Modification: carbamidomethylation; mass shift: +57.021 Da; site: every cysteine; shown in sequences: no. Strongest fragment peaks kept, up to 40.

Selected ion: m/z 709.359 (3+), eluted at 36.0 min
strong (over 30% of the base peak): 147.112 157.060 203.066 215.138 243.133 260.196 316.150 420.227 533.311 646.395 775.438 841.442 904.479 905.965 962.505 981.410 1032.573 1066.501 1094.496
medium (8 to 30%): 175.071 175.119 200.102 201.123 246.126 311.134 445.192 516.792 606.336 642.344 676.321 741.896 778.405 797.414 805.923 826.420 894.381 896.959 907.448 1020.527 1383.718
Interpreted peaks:
147.112  y1
175.071  a2
200.102  internal AQ
201.123  internal SL
203.066  b2
215.138  internal LE-CO
243.133  internal LE
260.196  y2
316.150  b3
420.227  y3
445.192  b4
516.792  y8²⁺
533.311  y4
646.395  y5
676.321  b12²⁺
741.896  y12²⁺
775.438  y6
797.414  y13-NH3²⁺
805.923  y13²⁺
841.442  y14²⁺
894.381  b8
896.959  y15-H2O²⁺
904.479  y7
905.965  y15²⁺
962.505  y16²⁺
981.410  b9
1032.573  y8
1066.501  a10
1094.496  b10
1383.718  y11
Matches:
* SDLEAQVESLKEELLCLK with a sodium ion in place of a proton (+21.982 Da) (unlocalised) - 45%
* SDLEAQVESLKEELICLK with a sodium ion in place of a proton (+21.982 Da); the site is not settled - 45%

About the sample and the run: The sample was sourced from Mus musculus. The sample: treatment: anti-MCCA antibody pull-down. Protease for the digest: trypsin. The fragmentation method was HCD, and the measurements were made on Q Exactive.